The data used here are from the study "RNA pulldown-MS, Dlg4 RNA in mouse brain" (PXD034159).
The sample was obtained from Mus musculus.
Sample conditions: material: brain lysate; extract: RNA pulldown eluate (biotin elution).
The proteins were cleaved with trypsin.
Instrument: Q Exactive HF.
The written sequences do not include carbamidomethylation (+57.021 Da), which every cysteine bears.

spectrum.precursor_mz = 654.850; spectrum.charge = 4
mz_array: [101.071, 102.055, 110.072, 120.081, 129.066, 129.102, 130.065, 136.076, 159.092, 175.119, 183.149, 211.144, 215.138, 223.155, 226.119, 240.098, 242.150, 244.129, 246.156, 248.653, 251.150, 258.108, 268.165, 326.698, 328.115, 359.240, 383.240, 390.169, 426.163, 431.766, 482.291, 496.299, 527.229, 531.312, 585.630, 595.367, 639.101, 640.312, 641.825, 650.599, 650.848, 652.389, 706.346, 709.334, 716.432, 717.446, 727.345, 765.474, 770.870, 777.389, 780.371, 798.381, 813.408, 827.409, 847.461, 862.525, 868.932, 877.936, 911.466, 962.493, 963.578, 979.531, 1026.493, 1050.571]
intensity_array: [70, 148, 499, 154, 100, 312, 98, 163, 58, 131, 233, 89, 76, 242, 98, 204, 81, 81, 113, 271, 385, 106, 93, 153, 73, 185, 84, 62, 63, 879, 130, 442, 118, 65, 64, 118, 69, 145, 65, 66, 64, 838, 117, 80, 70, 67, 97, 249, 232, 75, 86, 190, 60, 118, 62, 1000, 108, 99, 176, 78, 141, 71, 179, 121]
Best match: HLM[Oxidation]ELSALDKQEELTPLGVHLAR
Probability: 99%
Modifications: oxidation on M3
Chemical formula: C114H190N32O36S
Theoretical neutral mass: 2615.3741 Da
Matched intensity: 83%
Backbone bonds with an ion: 19 of 22
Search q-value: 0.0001
Source protein: ATP-dependent DNA/RNA helicase DHX36 (Dhx36, Q8VHK9)
Species: Mus musculus
Precursor neutral mass: 2615.371 Da
Residues whose order the peaks leave open: H1-L2, M3-E4, K10-Q11
Peaks accounted for: 175.119 [y1 +R], 246.156 [y2 +A], 359.240 [y3 +L], 496.299 [y4 +H], 248.653 [y4^2], 595.367 [y5 +V], 652.389 [y6 +G], 326.698 [y6^2], 765.474 [y7 +L], 383.240 [y7^2], 862.525 [y8 +P], 431.766 [y8^2], 963.578 [y9 +T], 482.291 [y9^2], 251.150 [b2 +HL], 527.229 [b4 +M[Oxidation]E], 640.312 [b5 +L], 727.345 [b6 +S], 798.381 [b7 +A], 911.466 [b8 +L], 1026.493 [b9 +D], 641.825 [b11^2 +KQ], 706.346 [b12^2 +E], 770.870 [b13^2 +E], 827.409 [b14^2 +L], 877.936 [b15^2 +T], 585.630 [b15^3], 709.334 [b6-H2O], 780.371 [b7-H2O], 962.493 [b9-CH4SO], 868.932 [b15-H2O^2], 223.155 [a2], 650.599 [precursor-NH3^4], 183.149 [internal-PL-CO], 211.144 [internal-PL], 215.138 [internal-LT], 240.098 [internal-QE-H2O], 244.129 [internal-DK], 258.108 [internal-QE], 268.165 [internal-PLG], 390.169 [internal-LM[Oxidation]E], 101.071 [immonium Q], 102.055 [immonium E], 110.072 [immonium H], 650.848 [precursor-NH3^4 isotope]